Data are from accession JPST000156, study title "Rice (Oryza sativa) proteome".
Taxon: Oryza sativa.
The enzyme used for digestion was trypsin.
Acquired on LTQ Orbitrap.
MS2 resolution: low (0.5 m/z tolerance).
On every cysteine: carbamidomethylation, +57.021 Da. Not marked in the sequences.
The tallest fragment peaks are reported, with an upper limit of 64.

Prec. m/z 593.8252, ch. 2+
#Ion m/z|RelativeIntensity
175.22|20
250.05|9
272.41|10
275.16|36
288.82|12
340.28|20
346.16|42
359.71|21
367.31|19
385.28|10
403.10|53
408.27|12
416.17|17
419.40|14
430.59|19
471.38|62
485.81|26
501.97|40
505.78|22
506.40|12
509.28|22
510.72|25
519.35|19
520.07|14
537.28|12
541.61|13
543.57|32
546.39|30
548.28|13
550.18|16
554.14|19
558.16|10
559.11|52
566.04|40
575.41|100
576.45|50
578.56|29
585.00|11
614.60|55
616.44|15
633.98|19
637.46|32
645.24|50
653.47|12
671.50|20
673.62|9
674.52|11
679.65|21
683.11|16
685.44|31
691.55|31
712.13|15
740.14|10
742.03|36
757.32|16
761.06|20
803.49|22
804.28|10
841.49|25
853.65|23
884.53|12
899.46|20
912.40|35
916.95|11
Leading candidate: NCAGVAAIAALR 99%
PTMs: only the fixed ones; Theoretical neutral mass: 1185.6288 Da; Precursor error: +5.9 ppm; Protein match: Homoserine kinase (Os02g0831800, A0A0P0VRQ4); Location: 122-133; Taxon: Oryza sativa; Measured neutral mass: 1185.636 Da
What each peak is: 175.22: y1+, 275.16: b2+, 346.16: b3+, 385.28: b4-H2O+, 403.10: b4+, 501.97: b5+, 543.57: y5+, 585.00: prec-H2O++, 614.60: y6+, 685.44: y7+, 757.32: b8+, 841.49: y9+, 899.46: b10+, 912.40: y10+